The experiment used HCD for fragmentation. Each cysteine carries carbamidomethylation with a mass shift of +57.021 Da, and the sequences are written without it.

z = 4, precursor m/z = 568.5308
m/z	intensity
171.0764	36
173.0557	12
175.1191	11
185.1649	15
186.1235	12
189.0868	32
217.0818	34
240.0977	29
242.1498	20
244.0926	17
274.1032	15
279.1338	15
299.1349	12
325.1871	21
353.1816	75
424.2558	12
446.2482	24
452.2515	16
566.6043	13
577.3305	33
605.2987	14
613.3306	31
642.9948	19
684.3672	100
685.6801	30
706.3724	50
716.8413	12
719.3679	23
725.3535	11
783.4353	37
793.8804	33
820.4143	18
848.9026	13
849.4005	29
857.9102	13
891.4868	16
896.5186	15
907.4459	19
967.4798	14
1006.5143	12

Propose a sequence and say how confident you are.
TDGALVQHQEWDGKESTITR [99%]

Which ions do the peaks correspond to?
173.0557 → DG internal
175.1191 → y1
186.1235 → y3-H2O 2+
189.0868 → a2
217.0818 → b2
242.1498 → GAL internal
244.0926 → DGA internal
274.1032 → b3
446.2482 → y8 2+
577.3305 → y5
605.2987 → y15 3+
642.9948 → y16 3+
685.6801 → y18 3+
706.3724 → y6
716.8413 → y12-NH3 2+
725.3535 → y12 2+
793.8804 → y13 2+
848.9026 → y14-H2O 2+
849.4005 → y14-NH3 2+
857.9102 → y14 2+
891.4868 → y8
907.4459 → y15 2+
1006.5143 → y9

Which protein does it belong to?
Fatty acid-binding protein 5 (FABP5, Q01469), residues 90 to 109 (not unique: other genes encoding it, 1).

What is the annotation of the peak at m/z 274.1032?
m/z: 274.1032 | Ion: b3 | Description: the first 3 residues (TDG), charge 1+

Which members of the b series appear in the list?
b2 and b3.

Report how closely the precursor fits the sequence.
m/z calculated: 568.5305. Resulting error: +0.6 ppm.